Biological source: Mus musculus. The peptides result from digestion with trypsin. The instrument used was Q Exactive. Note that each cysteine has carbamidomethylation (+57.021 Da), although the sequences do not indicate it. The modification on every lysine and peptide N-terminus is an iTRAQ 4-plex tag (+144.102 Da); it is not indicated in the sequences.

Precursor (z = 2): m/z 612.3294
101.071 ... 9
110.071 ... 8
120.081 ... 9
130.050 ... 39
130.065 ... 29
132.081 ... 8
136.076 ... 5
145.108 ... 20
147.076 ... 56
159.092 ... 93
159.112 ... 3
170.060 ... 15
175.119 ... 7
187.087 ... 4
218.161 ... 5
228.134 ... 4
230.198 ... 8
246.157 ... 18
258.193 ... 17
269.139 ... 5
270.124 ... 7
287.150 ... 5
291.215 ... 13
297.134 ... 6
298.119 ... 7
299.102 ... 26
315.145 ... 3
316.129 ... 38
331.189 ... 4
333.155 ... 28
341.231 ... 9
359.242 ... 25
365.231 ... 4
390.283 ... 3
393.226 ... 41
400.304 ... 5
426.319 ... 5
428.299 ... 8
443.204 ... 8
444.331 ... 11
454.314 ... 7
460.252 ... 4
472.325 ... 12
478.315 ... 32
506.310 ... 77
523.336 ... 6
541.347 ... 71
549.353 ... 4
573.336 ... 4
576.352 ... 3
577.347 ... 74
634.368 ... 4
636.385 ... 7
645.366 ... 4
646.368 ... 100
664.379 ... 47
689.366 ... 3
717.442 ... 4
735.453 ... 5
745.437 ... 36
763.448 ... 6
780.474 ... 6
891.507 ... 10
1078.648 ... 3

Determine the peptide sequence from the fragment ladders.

The precursor m/z of 612.3294 at charge 2+ translates to a neutral mass of 1222.644 Da.

b-ion series, N-terminus onward, starting at 1.007 (a proton):
b1 246.157: +245.150 = T with the terminal +144.10
b2 393.226: +147.069 = F
b3 506.310: +113.084 = L/I
b4 577.347: +71.037 = A
b5 664.379: +87.032 = S
b6 763.448: +99.069 = V
b7 891.507: +128.059 = Q
How far from the last b ion to MH+ minus water? 314.13 = tentatively Q + W, order unknown

Together the steps give TFLASVQ[gap 314.13], with each open stretch written as its mass. Each L may be isoleucine.

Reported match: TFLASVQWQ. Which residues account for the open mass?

WQ weighs 314.138, for the gap of 314.13.
Peptide mass: 1222.647 Da (calculated).

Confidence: 99%
Peak assignments: y1 +Q 147.076, y2 +W 333.155, b1 +T 246.157, b2 +F 393.226, b3 +L 506.310, b4 +A 577.347, b5 +S 664.379, b6 +V 763.448, b7 +Q 891.507, y1-NH3 130.050, y2-H2O 315.145, y2-NH3 316.129, y3-H2O 443.204, b5-H2O 646.368, b6-H2O 745.437, a1 218.161, a2 365.231, a3 478.315, a4 549.353, a5 636.385, a6 735.453, int. VQ 228.134, immonium Q 101.071, immonium F 120.081, immonium W 159.092, cleaved tag 145.108